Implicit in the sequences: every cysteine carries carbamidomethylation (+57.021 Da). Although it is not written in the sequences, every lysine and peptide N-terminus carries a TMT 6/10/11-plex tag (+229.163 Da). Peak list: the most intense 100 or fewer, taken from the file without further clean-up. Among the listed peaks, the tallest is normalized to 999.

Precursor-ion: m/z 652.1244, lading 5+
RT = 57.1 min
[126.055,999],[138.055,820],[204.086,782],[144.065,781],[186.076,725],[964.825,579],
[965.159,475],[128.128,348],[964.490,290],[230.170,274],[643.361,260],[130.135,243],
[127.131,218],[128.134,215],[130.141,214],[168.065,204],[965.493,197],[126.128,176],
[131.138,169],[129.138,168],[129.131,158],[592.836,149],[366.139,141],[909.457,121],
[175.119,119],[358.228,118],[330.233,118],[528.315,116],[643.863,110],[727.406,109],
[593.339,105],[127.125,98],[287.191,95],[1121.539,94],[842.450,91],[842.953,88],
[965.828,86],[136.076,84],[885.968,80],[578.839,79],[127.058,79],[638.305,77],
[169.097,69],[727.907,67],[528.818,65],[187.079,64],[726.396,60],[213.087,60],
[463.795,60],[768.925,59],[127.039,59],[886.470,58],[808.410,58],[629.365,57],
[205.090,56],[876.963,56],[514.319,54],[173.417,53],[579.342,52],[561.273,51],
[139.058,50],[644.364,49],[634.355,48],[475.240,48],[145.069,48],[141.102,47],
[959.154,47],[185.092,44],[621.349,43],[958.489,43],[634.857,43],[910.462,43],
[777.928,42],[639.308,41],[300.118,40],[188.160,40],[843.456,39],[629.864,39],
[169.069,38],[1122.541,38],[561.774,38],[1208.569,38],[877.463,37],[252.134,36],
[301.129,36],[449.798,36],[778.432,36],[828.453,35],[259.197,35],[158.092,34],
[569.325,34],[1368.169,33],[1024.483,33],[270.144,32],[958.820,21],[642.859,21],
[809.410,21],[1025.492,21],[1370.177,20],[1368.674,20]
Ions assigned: 175.119: y1; 475.240: y3; 638.305: y4; 808.410: y6; 270.144: y6(3+); 909.457: y7; 1024.483: y8; 1121.539: y9; 561.273: y9(2+); 1208.569: y10; 287.191: b1; 358.228: b2; 569.325: b4; 463.795: b5(2+); 528.315: b6(2+); 592.836: b7(2+); 643.361: b8(2+); 727.406: b10(2+); 777.928: b11(2+); 842.450: b12(2+); 885.968: b13(2+); 158.092: y1-17; 634.355: b8-18(2+); 768.925: b11-18(2+); 876.963: b13-18(2+); 259.197: a1; 330.233: a2; 138.055: oxonium HexNAc fragment; 144.065: oxonium HexNAc fragment; 168.065: oxonium HexNAc-2H2O; 186.076: oxonium HexNAc-H2O; 204.086: oxonium HexNAc; 366.139: oxonium HexHexNAc; 964.490: Y0(3+); 141.102: internal-AP-28; 169.097: internal-AP; 185.092: internal-SP; 213.087: internal-PD; 300.118: internal-SPD; 301.129: internal-YH; 136.076: imm. Y; 230.170: cleaved tag; 126.128: reporter ion; 127.125: reporter ion; 127.131: reporter ion; 128.128: reporter ion; 128.134: reporter ion; 129.131: reporter ion; 129.138: reporter ion; 130.135: reporter ion; 130.141: reporter ion; 131.138: reporter ion; 139.058: oxonium HexNAc fragment 13C; 145.069: oxonium HexNAc fragment 13C; 169.069: oxonium HexNAc-2H2O 13C; 187.079: oxonium HexNAc-H2O 13C; 205.090: oxonium HexNAc 13C; 528.818: b6(2+) 13C; 561.774: y9(2+) 13C; 593.339: b7(2+) 13C; 634.857: b8-18(2+) 13C; 639.308: y4 13C; 643.863: b8(2+) 13C; 644.364: b8(2+) 13C2; 727.907: b10(2+) 13C; 778.432: b11(2+) 13C; 809.410: y6 13C; 842.953: b12(2+) 13C; 843.456: b12(2+) 13C2; 877.463: b13-18(2+) 13C; 886.470: b13(2+) 13C; 910.462: y7 13C; 964.825: Y0(3+) 13C; 965.159: Y0(3+) 13C2; 965.493: Y0(3+) 13C3; 1025.492: y8 13C; 1122.541: y9 13C
Top candidate: GAPNKEETPATESPDTGLYYHR and O-linked sugar of composition HexNAc1Hex1 (+365.132 Da), position not fixed by the fragments - probable, 90%

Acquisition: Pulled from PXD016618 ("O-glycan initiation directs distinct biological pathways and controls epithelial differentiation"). The sample was sourced from Homo sapiens. The study asks which biological pathways depend on each of the three main O-glycan initiating enzymes (GalNAc-T1, T2, T3) in keratinocytes. Isogenic HaCaT knockout lines were compared with wild type using transcriptomics, phosphoproteomics and differential O-glycoproteomics. These runs are high pH fractions of one TMT10plex-labelled mix of wild type and knockout clones, enriched for O-glycopeptides by Jacalin lectin. The proteins had been digested by trypsin.